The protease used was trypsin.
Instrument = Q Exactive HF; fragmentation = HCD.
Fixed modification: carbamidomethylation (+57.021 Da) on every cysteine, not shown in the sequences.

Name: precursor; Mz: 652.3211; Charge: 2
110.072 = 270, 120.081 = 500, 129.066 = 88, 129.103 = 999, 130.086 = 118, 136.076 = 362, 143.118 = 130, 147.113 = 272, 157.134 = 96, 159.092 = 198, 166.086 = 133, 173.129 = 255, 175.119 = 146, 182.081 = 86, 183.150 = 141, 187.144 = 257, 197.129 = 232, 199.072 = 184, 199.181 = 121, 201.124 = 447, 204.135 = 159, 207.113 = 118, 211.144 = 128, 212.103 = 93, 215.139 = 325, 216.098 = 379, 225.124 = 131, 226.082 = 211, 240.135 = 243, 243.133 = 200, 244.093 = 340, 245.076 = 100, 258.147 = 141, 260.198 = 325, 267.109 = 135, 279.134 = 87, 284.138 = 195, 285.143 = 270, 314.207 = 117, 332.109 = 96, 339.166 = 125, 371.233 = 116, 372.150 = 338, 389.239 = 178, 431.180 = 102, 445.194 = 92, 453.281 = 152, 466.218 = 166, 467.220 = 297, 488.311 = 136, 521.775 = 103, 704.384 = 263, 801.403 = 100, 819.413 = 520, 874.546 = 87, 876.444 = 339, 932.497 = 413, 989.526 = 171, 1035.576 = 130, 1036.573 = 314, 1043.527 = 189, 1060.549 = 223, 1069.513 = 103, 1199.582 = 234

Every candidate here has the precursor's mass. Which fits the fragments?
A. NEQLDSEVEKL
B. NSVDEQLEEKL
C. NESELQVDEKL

A, i.e. NEQLDSEVEKL.

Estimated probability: 99%
Peak annotations: 216.098 [a2], 226.082 [b2-H2O], 244.093 [b2], 260.198 [y2], 332.109 [int(DSE)], 371.233 [y3-H2O], 372.150 [b3], 389.239 [y3], 431.180 [int(DSEV)], 445.194 [int(LDSE)], 467.220 [b4-H2O], 488.311 [y4], 521.775 [y9-H2O++], 704.384 [y6], 801.403 [y7-H2O], 819.413 [y7], 932.497 [y8], 1043.527 [y9-NH3], 1060.549 [y9]